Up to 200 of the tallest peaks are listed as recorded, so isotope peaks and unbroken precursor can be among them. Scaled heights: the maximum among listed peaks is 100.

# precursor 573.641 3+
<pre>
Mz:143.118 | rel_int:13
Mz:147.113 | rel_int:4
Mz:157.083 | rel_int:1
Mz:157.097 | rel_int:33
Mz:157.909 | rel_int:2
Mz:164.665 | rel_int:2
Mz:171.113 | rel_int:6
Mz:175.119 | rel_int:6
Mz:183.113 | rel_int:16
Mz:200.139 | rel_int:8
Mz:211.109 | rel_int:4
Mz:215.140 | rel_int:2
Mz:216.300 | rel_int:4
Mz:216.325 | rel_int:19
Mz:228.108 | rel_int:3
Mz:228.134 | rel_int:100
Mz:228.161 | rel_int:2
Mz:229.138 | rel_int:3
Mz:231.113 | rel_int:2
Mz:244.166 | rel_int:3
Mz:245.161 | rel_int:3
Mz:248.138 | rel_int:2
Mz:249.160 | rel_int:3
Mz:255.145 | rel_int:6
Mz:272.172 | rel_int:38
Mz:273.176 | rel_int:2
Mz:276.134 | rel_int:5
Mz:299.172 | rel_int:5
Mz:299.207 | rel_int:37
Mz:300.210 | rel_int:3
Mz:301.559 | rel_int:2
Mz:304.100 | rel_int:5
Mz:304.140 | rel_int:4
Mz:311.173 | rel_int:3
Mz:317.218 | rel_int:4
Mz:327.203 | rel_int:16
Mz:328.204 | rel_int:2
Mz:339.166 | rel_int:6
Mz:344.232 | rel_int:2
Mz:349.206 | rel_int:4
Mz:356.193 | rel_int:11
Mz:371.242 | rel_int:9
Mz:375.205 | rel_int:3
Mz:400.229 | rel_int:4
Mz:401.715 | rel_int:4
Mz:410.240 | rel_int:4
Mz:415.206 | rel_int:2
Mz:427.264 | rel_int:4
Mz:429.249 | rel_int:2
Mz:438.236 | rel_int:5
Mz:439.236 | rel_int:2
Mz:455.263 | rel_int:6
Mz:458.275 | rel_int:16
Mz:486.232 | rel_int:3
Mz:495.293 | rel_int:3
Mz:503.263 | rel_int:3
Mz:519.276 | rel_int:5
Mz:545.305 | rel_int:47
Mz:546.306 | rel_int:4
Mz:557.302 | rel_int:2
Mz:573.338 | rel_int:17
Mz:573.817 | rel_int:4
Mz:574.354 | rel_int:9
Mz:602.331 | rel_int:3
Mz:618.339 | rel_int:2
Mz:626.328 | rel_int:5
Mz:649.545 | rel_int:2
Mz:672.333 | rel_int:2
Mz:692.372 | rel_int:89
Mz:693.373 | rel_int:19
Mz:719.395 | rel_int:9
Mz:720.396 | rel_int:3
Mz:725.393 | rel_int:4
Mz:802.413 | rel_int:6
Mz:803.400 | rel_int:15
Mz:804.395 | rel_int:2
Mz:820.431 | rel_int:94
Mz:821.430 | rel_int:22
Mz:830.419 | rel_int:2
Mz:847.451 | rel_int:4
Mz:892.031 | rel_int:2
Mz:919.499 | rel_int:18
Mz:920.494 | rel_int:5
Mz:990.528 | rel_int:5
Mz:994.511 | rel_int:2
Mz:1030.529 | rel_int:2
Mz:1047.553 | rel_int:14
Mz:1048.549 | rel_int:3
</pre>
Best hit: RKDPEVFQTVSDGLK, probability 0.90
Modifications: none | Elemental formula: C75H123N21O25 | Bond coverage: 9 of 14 | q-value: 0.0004 | From protein: EH domain containing 3 (EHD3, A5D7E1) | Position in protein: 12-26 | Protein's organism: Bos taurus | Observed mass: 1717.901 Da | Residues whose order the peaks leave open: R1-D3, P4-E5, S11-D12, G13-L14
Fragment matches:
ion	m/z
y(1)	147.113
y(3)-H2O	299.207
y(3)-H2O 13C	300.210
y(3)	317.218
b(3)	400.229
y(5)	519.276
y(6)	618.339
b(5)	626.328
y(7)	719.395
y(7) 13C	720.396
b(6)	725.393
y(8)-NH3	830.419
y(8)	847.451
y(9)	994.511
Looks chimeric with: VGAVQFSSVPR (2+), giving b(2) 157.097, y(1) 175.119, b(3) 228.134, y(2) 272.172, b(4) 327.203, y(3) 371.242, b(5) 455.263, y(4) 458.275, y(5) 545.305, b(6) 602.331, y(6) 692.372, y(7) 820.431, y(8) 919.499, y(10) 1047.553

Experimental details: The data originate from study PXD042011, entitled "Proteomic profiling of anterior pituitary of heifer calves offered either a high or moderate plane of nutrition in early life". The material is from Bos taurus. Conditions of this sample: material: anterior pituitary; time: 21 weeks of age. Proteolytic enzyme: trypsin. Instrument: Q Exactive HF (fragmentation by HCD).